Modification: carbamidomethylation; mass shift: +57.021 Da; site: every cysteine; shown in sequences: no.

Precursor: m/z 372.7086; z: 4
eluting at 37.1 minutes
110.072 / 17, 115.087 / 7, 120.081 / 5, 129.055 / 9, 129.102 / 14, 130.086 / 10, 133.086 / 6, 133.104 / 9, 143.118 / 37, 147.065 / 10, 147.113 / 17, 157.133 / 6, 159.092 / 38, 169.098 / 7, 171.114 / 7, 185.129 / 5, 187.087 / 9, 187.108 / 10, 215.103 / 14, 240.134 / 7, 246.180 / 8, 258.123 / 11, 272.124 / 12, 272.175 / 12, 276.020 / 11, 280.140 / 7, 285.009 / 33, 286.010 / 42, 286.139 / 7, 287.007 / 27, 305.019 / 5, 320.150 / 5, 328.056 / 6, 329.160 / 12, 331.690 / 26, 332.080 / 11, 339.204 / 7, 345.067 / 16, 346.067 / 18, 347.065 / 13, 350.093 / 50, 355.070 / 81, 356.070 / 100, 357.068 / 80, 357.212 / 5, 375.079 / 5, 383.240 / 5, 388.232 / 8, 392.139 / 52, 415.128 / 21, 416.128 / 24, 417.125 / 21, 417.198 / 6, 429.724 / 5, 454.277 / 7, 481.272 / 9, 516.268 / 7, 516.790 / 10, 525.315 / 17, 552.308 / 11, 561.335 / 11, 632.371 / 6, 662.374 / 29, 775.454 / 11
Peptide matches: {"VDGIAAWIHAAHVK": "99%"}
Precursor mass error: +0.5 ppm
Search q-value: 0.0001
Stretches of unproven order: V1-D2
Peak annotations: 110.072 imm. H; 129.102 y1-H2O; 130.086 y1-NH3; 147.113 y1; 159.092 imm. W; 187.108 a2; 215.103 b2; 246.180 y2; 272.124 b3; 280.140 internal HAA; 286.139 internal DGI; 329.160 internal AAW; 331.690 y6²⁺; 383.240 y3; 388.232 y7²⁺; 417.198 internal HAAH; 454.277 y4; 481.272 y8²⁺; 516.790 y9²⁺; 525.315 y5; 552.308 y10²⁺; 662.374 y6; 775.454 y7

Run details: The sample originates from Mus musculus. Streptavidin bead pull-down of biotinylated proteins from TurboID-MFN2 expressing cells; LC-MS/MS on Q Exactive. Recorded for this sample: strain: B16F10; material: cells; genotype: stable expression of TurboID-MFN2; extract: streptavidin pull-down of biotinylated proteins. The sample was digested using trypsin. Acquired on Q Exactive with HCD.